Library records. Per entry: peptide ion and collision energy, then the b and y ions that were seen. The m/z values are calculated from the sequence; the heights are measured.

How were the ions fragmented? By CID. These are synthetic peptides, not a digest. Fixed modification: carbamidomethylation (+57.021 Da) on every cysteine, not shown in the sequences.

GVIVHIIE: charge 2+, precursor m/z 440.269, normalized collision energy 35
1) 148.060	310 [y1]
2) 157.097	80 [b2]
3) 261.145	50 [y2]
4) 270.181	80 [b3]
5) 362.224	260 [y6²⁺]
6) 366.742	210 [b7²⁺]
7) 369.250	40 [b4]
8) 374.229	20 [y3]
9) 411.758	40 [y7²⁺]
10) 506.309	30 [b5]
11) 511.287	80 [y4]
12) 610.356	200 [y5]
13) 619.393	100 [b6]
14) 723.440	430 [y6]
15) 732.477	1000 [b7]

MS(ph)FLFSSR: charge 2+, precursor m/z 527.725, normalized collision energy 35
1) 175.119	50 [y1]
2) 262.151	90 [y2]
3) 299.046	150 [b2]
4) 349.183	730 [y3]
5) 378.706	90 [y6²⁺]
6) 446.115	110 [b3]
7) 462.205	100 [y7²⁺]
8) 496.251	1000 [y4]
9) 559.199	280 [b4]
10) 609.336	550 [y5]
11) 706.267	70 [b5]
12) 756.404	300 [y6]
13) 793.299	60 [b6]
14) 923.402	190 [y7]

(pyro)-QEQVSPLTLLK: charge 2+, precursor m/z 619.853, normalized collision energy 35
1) 241.082	10 [b2]
2) 260.197	50 [y2]
3) 294.210	10 [y5²⁺]
4) 369.140	380 [b3]
5) 373.281	70 [y3]
6) 435.787	10 [y8²⁺]
7) 468.209	440 [b4]
8) 474.329	70 [y4]
9) 499.816	70 [y9²⁺]
10) 555.241	390 [b5]
11) 564.337	20 [y10²⁺]
12) 587.413	70 [y5]
13) 652.294	10 [b6]
14) 684.465	550 [y6]
15) 765.378	40 [b7]
16) 771.497	1000 [y7]
17) 866.425	50 [b8]
18) 870.566	70 [y8]
19) 979.509	10 [b9]
20) 1092.594	110 [b10]

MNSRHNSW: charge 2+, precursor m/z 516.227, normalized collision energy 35
1) 205.097	138 [y1]
2) 246.091	69 [b2]
3) 292.129	138 [y2]
4) 370.666	207 [b6²⁺]
5) 393.686	34 [y6²⁺]
6) 406.172	69 [y3]
7) 414.182	1000 [b7²⁺]
8) 450.707	172 [y7²⁺]
9) 489.224	103 [b4]
10) 543.231	34 [y4]
11) 626.283	172 [b5]
12) 699.332	69 [y5]
13) 740.326	138 [b6]
14) 786.364	138 [y6]
15) 827.358	69 [b7]
16) 900.407	69 [y7]

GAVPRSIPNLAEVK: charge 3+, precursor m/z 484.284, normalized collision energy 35
1) 228.134	80 [b3]
2) 246.181	20 [y2]
3) 341.206	150 [b7²⁺]
4) 385.724	370 [y7²⁺]
5) 389.732	20 [b8²⁺]
6) 442.266	160 [y8²⁺]
7) 446.261	60 [y4]
8) 503.296	50 [b10²⁺]
9) 559.345	20 [y5]
10) 603.336	40 [b12²⁺]
11) 612.359	1000 [y11²⁺]
12) 652.870	20 [b13²⁺]
13) 661.893	180 [y12²⁺]
14) 673.388	10 [y6]
15) 681.404	150 [b7]
16) 770.441	120 [y7]

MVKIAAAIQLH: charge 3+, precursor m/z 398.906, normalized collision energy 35
1) 156.077	190 [y1]
2) 199.113	50 [y3²⁺]
3) 231.116	110 [b2]
4) 255.655	340 [y4²⁺]
5) 269.161	150 [y2]
6) 272.170	40 [b5²⁺]
7) 291.174	200 [y5²⁺]
8) 307.688	150 [b6²⁺]
9) 326.692	140 [y6²⁺]
10) 343.207	340 [b7²⁺]
11) 359.211	20 [b3]
12) 362.211	140 [y7²⁺]
13) 463.778	130 [b9²⁺]
14) 472.295	40 [b4]
15) 482.801	900 [y9²⁺]
16) 510.303	580 [y4]
17) 520.320	70 [b10²⁺]
18) 532.335	1000 [y10²⁺]
19) 543.332	110 [b5]
20) 581.341	230 [y5]
21) 614.369	290 [b6]
22) 652.378	60 [y6]
23) 685.407	400 [b7]
24) 723.415	10 [y7]
25) 798.491	10 [b8]
26) 836.499	30 [y8]

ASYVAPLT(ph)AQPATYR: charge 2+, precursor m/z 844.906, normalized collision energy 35
1) 322.140	50 [b3]
2) 338.182	70 [y2]
3) 403.711	140 [y7²⁺]
4) 421.208	130 [b4]
5) 439.230	80 [y3]
6) 492.245	330 [b5]
7) 494.218	30 [y8²⁺]
8) 510.267	60 [y4]
9) 550.760	60 [y9²⁺]
10) 589.298	20 [b6]
11) 599.287	200 [y10²⁺]
12) 607.320	1000 [y5]
13) 634.805	770 [y11²⁺]
14) 684.340	110 [y12²⁺]
15) 702.382	70 [b7]
16) 735.378	330 [y6]
17) 765.871	110 [y13²⁺]
18) 806.416	140 [y7]
19) 809.387	180 [y14²⁺]
20) 954.433	80 [b9]
21) 987.430	50 [y8]
22) 1082.492	340 [b10]
23) 1100.514	150 [y9]
24) 1179.545	20 [b11]
25) 1197.566	1000 [y10]
26) 1250.582	60 [b12]
27) 1268.604	280 [y11]
28) 1351.629	20 [b13]
29) 1514.693	20 [b14]

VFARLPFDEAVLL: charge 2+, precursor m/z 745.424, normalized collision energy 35
1) 245.186	60 [y2]
2) 344.254	10 [y3]
3) 474.282	10 [b4]
4) 544.334	10 [y5]
5) 573.801	200 [b10²⁺]
6) 587.366	60 [b5]
7) 622.356	50 [y11²⁺]
8) 623.335	710 [b11²⁺]
9) 659.361	30 [y6]
10) 679.877	1000 [b12²⁺]
11) 695.890	10 [y12²⁺]
12) 831.488	20 [b7]
13) 903.482	40 [y8]
14) 946.515	10 [b8]
15) 1075.557	30 [b9]
16) 1146.594	70 [b10]
17) 1243.704	10 [y11]
18) 1245.663	280 [b11]